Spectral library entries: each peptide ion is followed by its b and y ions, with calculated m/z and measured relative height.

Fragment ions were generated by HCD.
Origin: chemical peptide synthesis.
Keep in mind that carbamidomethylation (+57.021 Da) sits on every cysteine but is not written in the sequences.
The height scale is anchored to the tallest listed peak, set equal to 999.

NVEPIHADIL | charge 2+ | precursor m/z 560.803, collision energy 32
132.10 390 y1
214.12 999 b2
245.19 60 y2
343.16 350 b3
568.31 769 y5
681.39 50 y6
690.36 50 b6
778.45 909 y7
876.42 340 b8
907.49 589 y8
989.51 130 b9

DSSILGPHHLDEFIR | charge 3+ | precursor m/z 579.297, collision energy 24
175.12 20 y1
203.07 140 b2
290.10 100 b3
403.18 100 b4
465.25 30 y7 2+
516.27 80 b5
529.27 10 b10 2+
533.78 80 y8 2+
564.31 30 y4
573.29 160 b6
582.30 150 y9 2+
610.81 789 y10 2+
667.35 999 y11 2+
679.34 40 y5
723.90 250 y12 2+
767.41 400 y13 2+
792.43 30 y6
810.93 20 y14 2+
929.48 40 y7

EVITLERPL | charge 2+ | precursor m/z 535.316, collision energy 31
229.12 310 b2
342.20 30 b3
385.26 360 y3
443.25 30 b4
514.30 380 y4
627.38 470 y5
728.43 999 y6
841.51 579 y7

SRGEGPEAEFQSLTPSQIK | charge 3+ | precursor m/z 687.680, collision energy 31
147.11 80 y1
244.14 30 b2
260.20 60 y2
286.67 80 y5 2+
292.64 50 b6 2+
337.20 20 y6 2+
357.16 90 b7 2+
388.26 40 y3
392.68 190 b8 2+
430.20 90 b4
457.20 180 b9 2+
475.29 90 y4
487.23 90 b5
530.74 80 b10 2+
572.34 929 y5
574.82 10 y10 2+
584.28 10 b6
594.77 40 b11 2+
638.28 80 b12 2+
673.39 599 y6
713.32 430 b7
745.35 40 b14 2+
784.36 380 b8
786.47 240 y7
873.50 639 y8
913.40 999 b9
1001.56 140 y9
1060.47 230 b10
1148.63 80 y10
1188.53 80 b11
1275.56 40 b12
1388.64 10 b13
1489.69 20 b14

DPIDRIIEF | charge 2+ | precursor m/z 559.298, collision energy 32
166.09 999 y1
213.09 270 b2
295.13 100 y2
299.15 70 b5 2+
326.17 110 b3
355.70 130 b6 2+
408.21 40 y3
412.24 80 b7 2+
476.76 50 b8 2+
501.78 120 y8 2+
597.30 290 b5
677.40 160 y5
710.38 519 b6
792.43 839 y6
823.47 460 b7
905.51 659 y7
952.51 430 b8

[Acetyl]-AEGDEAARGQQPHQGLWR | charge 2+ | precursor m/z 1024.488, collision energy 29
175.12 190 y1
361.20 30 y2
415.15 30 b4
531.30 40 y4
544.19 50 b5
615.23 40 b6
659.36 50 y5
681.86 20 y11 2+
686.26 10 b7
695.31 30 b13 2+
717.38 30 y12 2+
752.90 280 y13 2+
759.34 50 b14 2+
787.85 50 b15 2+
796.42 20 y6
817.42 999 y14 2+
842.36 90 b8
844.39 80 b16 2+
874.93 20 y15 2+
893.47 170 y7
899.39 20 b9
903.44 470 y16 2+
937.43 50 b17 2+
967.96 20 y17 2+
1021.53 40 y8
1027.44 40 b10
1149.59 20 y9
1155.50 120 b11
1206.61 120 y10
1389.61 30 b13
1517.67 20 b14

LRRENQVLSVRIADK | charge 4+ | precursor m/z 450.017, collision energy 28
147.11 125 y1
399.22 42 b6 2+
446.26 83 y4
448.76 42 b7 2+
451.28 125 y8 2+
512.64 83 b13 3+
550.98 999 b14 3+

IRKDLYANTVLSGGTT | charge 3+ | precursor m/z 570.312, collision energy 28
120.07 999 y1
221.11 220 y2
270.19 73 b2
278.13 15 y3
313.70 29 b5 2+
335.16 15 y4
395.23 162 b6 2+
398.29 15 b3
422.19 29 y5
430.75 176 b7 2+
487.77 132 b8 2+
513.31 59 b4
535.27 29 y6
538.30 411 b9 2+
587.83 617 b10 2+
626.40 103 b5
644.37 338 b11 2+
687.89 235 b12 2+
716.40 147 b13 2+
735.39 15 y8
744.91 441 b14 2+
789.46 132 b6
795.44 279 b15 2+
860.50 147 b7
974.54 88 b8
1075.59 44 b9
1174.66 88 b10
1287.74 29 b11

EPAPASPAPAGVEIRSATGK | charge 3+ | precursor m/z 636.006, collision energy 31
147.11 40 y1
204.13 40 y2
227.10 40 b2
298.14 30 b3
305.18 20 y3
366.72 30 y7 2+
509.29 30 y10 2+
544.81 40 y11 2+
553.26 10 b6
593.33 999 y12 2+
619.35 20 y6
628.85 140 y13 2+
677.38 819 y14 2+
720.89 509 y15 2+
722.38 30 b15 2+
732.44 50 y7
756.41 170 y16 2+
804.94 330 y17 2+
840.46 100 y18 2+
861.48 90 y8
960.55 40 y9
1017.57 100 y10
1088.61 50 y11
1185.66 210 y12
1256.70 30 y13
1353.75 40 y14

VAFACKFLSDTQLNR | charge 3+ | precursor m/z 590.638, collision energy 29
171.11 539 b2
175.12 80 y1
289.16 100 y2
316.18 40 y5 2+
318.18 100 b3
389.22 10 b4
402.25 260 y3
530.30 240 y4
611.33 120 y10 2+
631.35 360 y5
677.34 20 b6
691.35 400 y11 2+
726.87 400 y12 2+
746.38 250 y6
800.40 999 y13 2+
824.41 150 b7
833.41 659 y7
835.92 490 y14 2+
937.50 20 b8
946.50 320 y8
1093.56 380 y9
1221.66 60 y10

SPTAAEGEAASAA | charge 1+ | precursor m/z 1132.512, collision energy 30
357.18 679 b4
428.21 859 b5
557.26 999 b6
743.32 929 b8
814.36 929 b9
885.39 490 b10

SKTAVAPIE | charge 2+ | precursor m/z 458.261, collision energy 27
148.06 809 y1
216.13 100 b2
261.14 150 y2
279.67 140 b6 2+
328.19 290 b7 2+
358.20 390 y3
429.23 320 y4
487.29 270 b5
558.32 999 b6
655.38 280 b7
700.39 110 y7
768.46 390 b8

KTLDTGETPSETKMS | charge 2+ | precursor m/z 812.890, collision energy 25
230.15 143 b2
237.09 48 y2
365.19 95 y3
458.26 166 b4
466.23 95 y4
559.31 48 b5
694.85 166 b13 2+
745.37 166 b7
760.37 999 b14 2+
779.36 143 y7
846.42 262 b8
880.41 95 y8
1030.51 71 b10
1159.55 143 b11
1167.52 143 y11
1260.60 143 b12

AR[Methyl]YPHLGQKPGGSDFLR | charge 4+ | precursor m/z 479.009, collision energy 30
175.12 120 y1
251.64 10 b4 2+
288.20 40 y2
320.17 709 b5 2+
376.71 110 b6 2+
388.22 80 b10 3+
405.22 410 b3
407.23 20 b11 3+
424.72 300 y8 2+
435.27 200 y3
455.25 90 b13 3+
469.25 150 b8 2+
471.25 50 y13 3+
488.76 160 y9 2+
493.59 100 b14 3+
502.28 120 b4
533.30 150 b9 2+
542.61 50 b15 3+
550.30 90 y4
581.30 330 y11 2+
637.33 60 y5
637.85 360 y12 2+
638.85 80 b12 2+
639.34 460 b5
694.35 150 y6
706.38 60 y13 2+
739.88 60 b14 2+
751.37 350 y7
809.44 20 b7
813.41 20 b15 2+
848.43 999 y8
937.50 20 b8
976.52 60 y9